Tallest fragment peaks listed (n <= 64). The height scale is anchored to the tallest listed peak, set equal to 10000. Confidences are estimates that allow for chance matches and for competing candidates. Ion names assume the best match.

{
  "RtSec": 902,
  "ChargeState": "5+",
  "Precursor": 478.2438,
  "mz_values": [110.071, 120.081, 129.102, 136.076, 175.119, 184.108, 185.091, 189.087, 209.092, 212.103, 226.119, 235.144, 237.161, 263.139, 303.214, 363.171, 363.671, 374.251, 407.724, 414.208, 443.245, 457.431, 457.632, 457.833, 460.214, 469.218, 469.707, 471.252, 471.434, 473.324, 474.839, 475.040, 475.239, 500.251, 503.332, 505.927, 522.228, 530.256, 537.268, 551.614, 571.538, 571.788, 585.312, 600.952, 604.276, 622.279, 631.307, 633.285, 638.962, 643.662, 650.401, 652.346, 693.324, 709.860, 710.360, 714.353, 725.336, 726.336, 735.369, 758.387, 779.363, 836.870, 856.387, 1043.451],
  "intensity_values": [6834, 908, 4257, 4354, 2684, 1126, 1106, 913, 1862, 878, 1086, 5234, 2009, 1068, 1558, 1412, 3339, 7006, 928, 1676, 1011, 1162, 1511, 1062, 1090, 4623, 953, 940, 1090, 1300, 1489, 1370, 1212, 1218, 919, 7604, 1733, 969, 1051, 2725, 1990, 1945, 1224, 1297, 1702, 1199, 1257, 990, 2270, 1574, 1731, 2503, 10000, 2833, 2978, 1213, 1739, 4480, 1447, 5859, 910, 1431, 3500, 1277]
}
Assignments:
175.119 → y1 +R
303.214 → y2 +K
374.251 → y3 +A
473.324 → y4 +V
237.161 → y4^2
652.346 → y11^2
709.860 → y12^2 +D
758.387 → y13^2 +P
505.927 → y13^3
551.614 → y14^3 +H
643.662 → y16^3 +YI
622.279 → b5
735.369 → b6 +I
530.256 → b13^3
638.962 → b16^3 +PND
226.119 → b2-17
604.276 → b5-18
474.839 → parent-17^5
184.108 → PN-28 internal
212.103 → PN internal
110.071 → imm(H)
120.081 → imm(F)
136.076 → imm(Y)
475.040 → parent-17^5 iso1
475.239 → parent-17^5 iso2
710.360 → y12^2 iso1
Top hit: NKDTYIHPDNSRFPNDVAKR 0.99
PTMs: none
Error: +2.0 ppm
Backbone bonds with an ion: 11 of 19
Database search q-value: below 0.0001
Another precursor seems to contribute: RGSGINEAFTVRK, 3+, precursor 478.93. Ions: y4 503.332, b6 585.312, y5 650.401, b7 714.353

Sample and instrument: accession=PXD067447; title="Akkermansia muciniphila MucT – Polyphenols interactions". This sample is of Akkermansia muciniphila ATCC BAA-835 origin. Conditions of this sample: strain: MucT (ATCC BAA-835); material: cells; medium: basal medium; treatment: vehicle control; time: 12 h. Protein digestion was performed with trypsin. For these measurements the instrument was Orbitrap Exploris 480 and fragmentation was done by HCD.